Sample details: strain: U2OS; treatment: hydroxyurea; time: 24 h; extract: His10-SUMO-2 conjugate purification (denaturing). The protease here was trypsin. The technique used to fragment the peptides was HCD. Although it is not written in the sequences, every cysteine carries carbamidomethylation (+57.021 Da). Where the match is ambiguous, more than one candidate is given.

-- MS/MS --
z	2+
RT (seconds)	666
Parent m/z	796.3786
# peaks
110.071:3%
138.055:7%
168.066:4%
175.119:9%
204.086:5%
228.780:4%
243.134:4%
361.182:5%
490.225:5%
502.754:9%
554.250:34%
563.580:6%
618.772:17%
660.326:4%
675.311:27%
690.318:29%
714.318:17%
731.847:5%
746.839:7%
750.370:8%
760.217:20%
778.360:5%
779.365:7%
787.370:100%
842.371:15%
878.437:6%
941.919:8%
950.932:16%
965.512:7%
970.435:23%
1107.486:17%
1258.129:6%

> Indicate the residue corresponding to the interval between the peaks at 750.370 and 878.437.
Difference 128.067, in line with glutamine (Q) (residue mass 128.059).

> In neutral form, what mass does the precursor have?
Applying (m/z − 1.00728) × 2 yields 1590.743 Da.

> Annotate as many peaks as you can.
110.071 [immonium H] | 175.119 [y1] | 243.134 [b2] | 361.182 [y3] | 490.225 [y4] | 554.250 [y9++] | 618.772 [y10++] | 675.311 [y11++] | 714.318 [y6] | 731.847 [y12++] | 750.370 [b6] | 787.370 [precursor-H2O++] | 842.371 [y7] | 878.437 [b7] | 970.435 [y8] | 1107.486 [y9]

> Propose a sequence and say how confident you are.
ELLEHQQSHEGER (0.99)

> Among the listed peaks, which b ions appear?
b2, b6 and b7.